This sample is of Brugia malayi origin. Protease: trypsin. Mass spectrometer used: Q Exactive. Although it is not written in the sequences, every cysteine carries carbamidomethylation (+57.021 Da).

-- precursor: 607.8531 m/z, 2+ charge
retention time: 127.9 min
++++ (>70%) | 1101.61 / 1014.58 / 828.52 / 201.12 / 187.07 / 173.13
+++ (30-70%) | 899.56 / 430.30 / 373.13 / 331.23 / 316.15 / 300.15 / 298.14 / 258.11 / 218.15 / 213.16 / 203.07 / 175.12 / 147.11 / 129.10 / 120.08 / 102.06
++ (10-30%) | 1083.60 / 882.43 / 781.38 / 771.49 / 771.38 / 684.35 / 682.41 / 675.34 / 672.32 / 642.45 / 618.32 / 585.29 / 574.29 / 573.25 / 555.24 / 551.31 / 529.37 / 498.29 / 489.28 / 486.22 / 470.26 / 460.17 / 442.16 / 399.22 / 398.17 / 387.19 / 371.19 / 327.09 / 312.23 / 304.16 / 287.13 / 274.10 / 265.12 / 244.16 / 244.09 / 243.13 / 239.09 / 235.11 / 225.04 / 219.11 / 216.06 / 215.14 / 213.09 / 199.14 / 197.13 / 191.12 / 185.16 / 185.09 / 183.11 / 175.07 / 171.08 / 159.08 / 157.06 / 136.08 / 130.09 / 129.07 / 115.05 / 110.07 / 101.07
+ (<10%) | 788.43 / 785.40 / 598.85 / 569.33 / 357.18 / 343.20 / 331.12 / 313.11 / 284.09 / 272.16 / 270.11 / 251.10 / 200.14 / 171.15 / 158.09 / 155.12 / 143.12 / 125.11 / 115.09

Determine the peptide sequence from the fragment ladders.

Since the precursor at m/z 607.8531 has charge 2+, its neutral mass is 1213.692 Da.

Reading the y ions from the C-terminus, with water plus a proton (19.018) as the start:
y1 147.11: +128.09 = K
y2 218.15: +71.04 = A
y3 331.23: +113.08 = L/I
y4 430.30: +99.07 = V
y5 529.37: +99.07 = V
y6 642.45: +113.08 = L/I
y7 771.49: +129.04 = E
y8 828.52: +57.03 = G
y9 899.56: +71.04 = A
y10 1014.58: +115.02 = D
y11 1101.61: +87.03 = S
Between the last y ion and the whole peptide (MH+): 113.09 = L/I

b ladder, read from the N-terminal end, beginning with a proton (1.007):
b2 201.12: +200.11 = possibly L/I + S, or T + V
b3 316.15: +115.03 = D
b4 387.19: +71.04 = A
b(n) 573.25: +186.06 = possibly W, or A + D, or E + G
b(n) 785.40: +212.15 = possibly L/I + V

Record: peptide ISDAGEIVVIAK, matched; mass 1213.692 Da, calculated. The mass differences alone cannot distinguish L from I.

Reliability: 99%
Interpreted peaks: y1 = 147.11, y2 = 218.15, y3 = 331.23, y4 = 430.30, y5 = 529.37, y6 = 642.45, y7 = 771.49, y8 = 828.52, y9 = 899.56, y10 = 1014.58, y11 = 1101.61, y11(2+) = 551.31, b2 = 201.12, b3 = 316.15, b4 = 387.19, b6 = 573.25, b8 = 785.40, y1-H2O = 129.10, y1-NH3 = 130.09, y2-H2O = 200.14, y11-H2O = 1083.60, b2-H2O = 183.11, b3-H2O = 298.14, b6-H2O = 555.24, a2 = 173.13, precursor-H2O(2+) = 598.85, int(AG-CO) = 101.07, int(AG) = 129.07, int(DA-CO) = 159.08, int(VV-CO) = 171.15, int(SD-CO) = 175.07, int(IV-CO) = 185.16, int(DA) = 187.07, int(VV) = 199.14, int(SD) = 203.07, int(IV) = 213.16, int(EI-CO) = 215.14, int(EI) = 243.13, int(DAG) = 244.09, int(AGE) = 258.11, int(SDA) = 274.10, int(GEI) = 300.15, int(IVV) = 312.23, int(SDAG) = 331.12, int(AGEI) = 371.19, int(DAGE) = 373.13, int(GEIV) = 399.22, imm(E) = 102.06